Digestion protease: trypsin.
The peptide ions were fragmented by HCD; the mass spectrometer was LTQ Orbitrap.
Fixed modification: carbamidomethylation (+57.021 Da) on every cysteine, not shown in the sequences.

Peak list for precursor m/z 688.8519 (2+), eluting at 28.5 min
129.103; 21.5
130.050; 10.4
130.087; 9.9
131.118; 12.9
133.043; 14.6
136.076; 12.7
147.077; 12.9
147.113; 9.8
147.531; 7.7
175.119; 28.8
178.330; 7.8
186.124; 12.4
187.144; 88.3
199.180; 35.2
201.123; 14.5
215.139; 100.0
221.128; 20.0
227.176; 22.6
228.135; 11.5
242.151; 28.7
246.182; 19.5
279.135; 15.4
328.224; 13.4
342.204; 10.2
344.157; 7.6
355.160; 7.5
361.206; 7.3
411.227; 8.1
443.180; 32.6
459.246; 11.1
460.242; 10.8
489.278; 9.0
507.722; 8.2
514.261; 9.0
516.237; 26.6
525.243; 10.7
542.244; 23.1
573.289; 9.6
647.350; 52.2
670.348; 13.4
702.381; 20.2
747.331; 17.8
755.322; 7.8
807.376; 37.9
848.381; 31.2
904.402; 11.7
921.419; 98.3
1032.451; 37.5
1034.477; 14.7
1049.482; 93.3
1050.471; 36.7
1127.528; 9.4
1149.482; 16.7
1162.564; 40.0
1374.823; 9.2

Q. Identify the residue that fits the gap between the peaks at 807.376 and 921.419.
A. Observed 114.043, residue mass 114.043, matched to asparagine (N).

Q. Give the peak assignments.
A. 175.119 y(1); 489.278 y(4); 647.350 y(6); 807.376 y(7); 921.419 y(8); 1049.482 y(9); 525.243 y(9)++; 1162.564 y(10); 215.139 b(2); 328.224 b(3); 904.402 y(8)-NH3; 1032.451 y(9)-NH3; 516.237 y(9)-H2O++; 187.144 a(2); 199.180 int LI-CO; 201.123 int SI; 227.176 int LI; 242.151 int IQ; 133.043 imm. C(cam)

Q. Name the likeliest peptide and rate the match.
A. TLIQNCGTNSIR
Match probability: 99%

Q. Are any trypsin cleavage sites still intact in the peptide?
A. It has none.

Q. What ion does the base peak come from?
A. The peak at m/z 215.139 belongs to b(2), i.e. the first 2 residues (TL), charge 1+.

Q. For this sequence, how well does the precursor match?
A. The expected m/z is 688.8512, making the error +1.1 ppm.